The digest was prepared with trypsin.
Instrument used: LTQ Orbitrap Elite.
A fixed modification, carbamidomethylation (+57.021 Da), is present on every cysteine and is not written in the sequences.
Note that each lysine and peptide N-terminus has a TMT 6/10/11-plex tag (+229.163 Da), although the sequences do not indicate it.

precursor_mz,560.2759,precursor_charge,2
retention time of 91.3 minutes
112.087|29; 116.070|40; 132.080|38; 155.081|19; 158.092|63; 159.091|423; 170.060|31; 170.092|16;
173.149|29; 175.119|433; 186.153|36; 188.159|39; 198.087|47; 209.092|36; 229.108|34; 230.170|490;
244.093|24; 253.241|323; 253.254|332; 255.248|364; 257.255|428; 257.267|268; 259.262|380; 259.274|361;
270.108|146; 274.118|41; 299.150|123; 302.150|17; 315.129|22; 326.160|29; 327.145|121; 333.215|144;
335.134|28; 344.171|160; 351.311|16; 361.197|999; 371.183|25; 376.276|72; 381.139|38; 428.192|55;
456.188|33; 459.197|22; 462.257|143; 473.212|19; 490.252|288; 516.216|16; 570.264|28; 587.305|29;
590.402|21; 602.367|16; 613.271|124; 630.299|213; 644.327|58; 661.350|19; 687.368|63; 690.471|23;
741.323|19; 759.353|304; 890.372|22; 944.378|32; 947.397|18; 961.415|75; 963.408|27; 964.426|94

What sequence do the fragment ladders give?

A precursor at m/z 560.2759 with charge 2+ means a neutral mass of 1118.537 Da.

The y ladder begins at 19.018 (water plus a proton) and is read from the C-terminus:
y1 175.119: +156.101 = R
y2 361.197: +186.078 = W
y 630.299: +269.102 = an unresolved gap
How far from the last y ion to MH+? 489.25 = a gap that could be E + M, after taking off the terminal +229.16

b series, N-terminal end first, starting from the mass of a proton (1.007):
b2 490.252: +489.245 = a gap that could be E + M, after taking off the terminal +229.16
b3 587.305: +97.053 = P
b4 644.327: +57.022 = G
b5 759.353: +115.026 = D
From: last b ion; to: whole peptide (MH+ - H2O); difference: 342.18 = a gap that could be R + W

Partial sequence: [489.245 Da]PGDWR.

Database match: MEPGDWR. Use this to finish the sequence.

- [+229.1629]-ME: calculated 489.246, observed 489.245
Calculated mass 1118.538 Da; observed 1118.537 Da.

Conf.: highly likely, 95%
What each peak is: 175.12 -> y1, 361.20 -> y2, 630.30 -> y5, 490.25 -> b2, 587.31 -> b3, 644.33 -> b4, 759.35 -> b5, 158.09 -> y1-NH3, 344.17 -> y2-NH3, 459.20 -> y3-NH3, 516.22 -> y4-NH3, 613.27 -> y5-NH3, 333.22 -> a1, 462.26 -> a2, 155.08 -> int. PG, 270.11 -> int. PGD, 456.19 -> int. PGDW, 112.09 -> immonium R-NH3, 159.09 -> immonium W, 230.17 -> cleaved tag